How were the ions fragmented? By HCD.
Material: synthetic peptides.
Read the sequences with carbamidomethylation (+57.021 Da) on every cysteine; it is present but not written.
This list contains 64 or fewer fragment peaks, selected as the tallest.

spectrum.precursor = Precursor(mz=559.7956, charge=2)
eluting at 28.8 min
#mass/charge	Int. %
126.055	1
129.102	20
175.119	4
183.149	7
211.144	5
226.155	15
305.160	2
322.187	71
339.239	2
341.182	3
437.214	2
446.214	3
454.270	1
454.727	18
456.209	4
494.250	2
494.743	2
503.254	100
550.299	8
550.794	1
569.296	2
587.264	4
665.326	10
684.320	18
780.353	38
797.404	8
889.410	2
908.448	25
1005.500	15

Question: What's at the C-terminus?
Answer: That is arginine (R).

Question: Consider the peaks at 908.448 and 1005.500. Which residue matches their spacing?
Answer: The gap equals 97.052 and corresponds to proline (P), which has a residue mass of 97.053.

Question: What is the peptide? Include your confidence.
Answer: IPKDDLDFR
Match probability: 99%

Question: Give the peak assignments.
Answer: 175.12 (y1), 183.15 (a2), 211.14 (b2), 226.16 (int(PK)), 305.16 (y2-17), 322.19 (y2), 339.24 (b3), 341.18 (int(PKD)), 437.21 (y3), 446.21 (y7-17^2), 454.27 (b4), 454.73 (y7^2), 456.21 (int(PKDD)), 494.25 (y8-18^2), 494.74 (y8-17^2), 503.25 (y8^2), 550.30 (y4), 550.79 (precursor-18^2), 569.30 (b5), 665.33 (y5), 684.32 (int(PKDDLD)), 780.35 (y6), 797.40 (b7), 908.45 (y7), 1005.50 (y8)